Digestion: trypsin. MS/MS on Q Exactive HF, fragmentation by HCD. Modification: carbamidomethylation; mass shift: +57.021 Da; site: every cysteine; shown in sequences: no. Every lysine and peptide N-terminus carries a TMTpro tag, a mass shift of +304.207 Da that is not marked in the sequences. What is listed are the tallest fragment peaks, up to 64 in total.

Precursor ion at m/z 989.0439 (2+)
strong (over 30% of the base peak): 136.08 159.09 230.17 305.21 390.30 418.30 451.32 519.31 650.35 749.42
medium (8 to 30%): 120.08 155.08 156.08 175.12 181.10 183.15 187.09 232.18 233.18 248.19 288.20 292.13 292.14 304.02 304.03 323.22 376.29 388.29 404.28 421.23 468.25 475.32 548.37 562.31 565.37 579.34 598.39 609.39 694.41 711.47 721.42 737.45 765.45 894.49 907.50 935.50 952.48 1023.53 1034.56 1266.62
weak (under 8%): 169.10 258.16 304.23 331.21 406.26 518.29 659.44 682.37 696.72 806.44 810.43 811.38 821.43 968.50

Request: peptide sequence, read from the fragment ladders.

Precursor (2+) at m/z 989.0439: neutral mass 1976.073 Da.

y ladder, read from the C-terminal end, beginning with water plus a proton (19.018):
y1 451.32: +432.30 = K(+304.21)
y2 598.39: +147.07 = F
y3 711.47: +113.08 = L/I
Gap between the last y ion and the whole peptide (MH+): 1265.61 = a gap of unknown composition

b ladder, read from the N-terminal end, beginning with a proton (1.007):
b1 418.30: +417.29 = L/I with the terminal +304.21
b2 565.37: +147.07 = F
b3 694.41: +129.04 = E
b4 765.45: +71.04 = A
b5 894.49: +129.04 = E
b6 1023.53: +129.04 = E
b8 1266.62: +243.09 = a mass that would fit D + Q, or E + N, or G + W
Last b ion to whole peptide (MH+, less water): 692.45 = a gap of unknown composition

What the steps support is LFEAEE{243.09}LFK; they leave the rest open. I and L are not distinguished.

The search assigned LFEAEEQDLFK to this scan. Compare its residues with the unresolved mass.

QD weighs 243.086, for the gap of 243.09.
Its calculated mass is 1976.075 Da, and the precursor gives 1976.073.

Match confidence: very strong, 99%
Peak assignments: [(418.30, "b1"), (451.32, "y1"), (305.21, "intact tag"), (390.30, "a1"), (694.41, "b3"), (120.08, "imm. F"), (565.37, "b2"), (598.39, "y2"), (765.45, "b4"), (894.49, "b5"), (711.47, "y3"), (1266.62, "b8"), (1023.53, "b6"), (737.45, "a4")]